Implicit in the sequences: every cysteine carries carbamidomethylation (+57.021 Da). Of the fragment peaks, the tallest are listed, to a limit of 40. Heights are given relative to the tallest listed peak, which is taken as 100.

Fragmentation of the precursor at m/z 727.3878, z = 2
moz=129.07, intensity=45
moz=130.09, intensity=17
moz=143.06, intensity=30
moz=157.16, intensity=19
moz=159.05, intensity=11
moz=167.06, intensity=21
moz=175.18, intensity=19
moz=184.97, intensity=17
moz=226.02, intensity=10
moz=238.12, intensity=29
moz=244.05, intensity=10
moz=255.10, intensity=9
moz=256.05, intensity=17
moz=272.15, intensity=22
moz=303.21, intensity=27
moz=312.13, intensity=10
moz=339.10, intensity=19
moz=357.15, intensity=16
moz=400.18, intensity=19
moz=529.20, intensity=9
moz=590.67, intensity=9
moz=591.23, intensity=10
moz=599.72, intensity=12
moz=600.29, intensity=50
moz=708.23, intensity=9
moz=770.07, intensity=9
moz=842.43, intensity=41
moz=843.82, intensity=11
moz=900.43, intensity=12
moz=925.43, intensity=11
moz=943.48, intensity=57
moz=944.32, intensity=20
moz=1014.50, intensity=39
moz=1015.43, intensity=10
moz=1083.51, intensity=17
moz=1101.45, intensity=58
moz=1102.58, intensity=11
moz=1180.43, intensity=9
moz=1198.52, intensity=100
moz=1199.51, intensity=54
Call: [+43.0058]-VLPSATLEAEQPR (confidence 0.85); else something unlisted (confidence 0.15)
Elemental formula: C62H104N18O22 | Precursor mass error: +2.6 ppm | Bond coverage: 11 of 12 | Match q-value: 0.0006
Ions assigned:
moz=129.07, intensity=45, annotation=?
moz=130.09, intensity=17, annotation=?
moz=143.06, intensity=30, annotation=b1
moz=157.16, intensity=19, annotation=y1-H2O
moz=159.05, intensity=11, annotation=?
moz=167.06, intensity=21, annotation=?
moz=175.18, intensity=19, annotation=y1
moz=184.97, intensity=17, annotation=?
moz=226.02, intensity=10, annotation=?
moz=238.12, intensity=29, annotation=b2-H2O
moz=244.05, intensity=10, annotation=?
moz=255.10, intensity=9, annotation=y2-NH3
moz=256.05, intensity=17, annotation=b2
moz=272.15, intensity=22, annotation=y2
moz=303.21, intensity=27, annotation=?
moz=312.13, intensity=10, annotation=?
moz=339.10, intensity=19, annotation=?
moz=357.15, intensity=16, annotation=?
moz=400.18, intensity=19, annotation=y3
moz=529.20, intensity=9, annotation=y4
moz=590.67, intensity=9, annotation=?
moz=591.23, intensity=10, annotation=?
moz=599.72, intensity=12, annotation=y11++
moz=600.29, intensity=50, annotation=y5
moz=708.23, intensity=9, annotation=?
moz=770.07, intensity=9, annotation=?
moz=842.43, intensity=41, annotation=y7
moz=843.82, intensity=11, annotation=?
moz=900.43, intensity=12, annotation=?
moz=925.43, intensity=11, annotation=b9 or y8-H2O
moz=943.48, intensity=57, annotation=y8
moz=944.32, intensity=20, annotation=y8 isotope
moz=1014.50, intensity=39, annotation=y9
moz=1015.43, intensity=10, annotation=y9 isotope
moz=1083.51, intensity=17, annotation=y10-H2O
moz=1101.45, intensity=58, annotation=y10
moz=1102.58, intensity=11, annotation=y10 isotope
moz=1180.43, intensity=9, annotation=?
moz=1198.52, intensity=100, annotation=y11
moz=1199.51, intensity=54, annotation=y11 isotope

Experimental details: Enzymatic digestion was performed using trypsin. Frag. method: HCD. Fragments were measured at unit resolution, so match them within 0.5 m/z.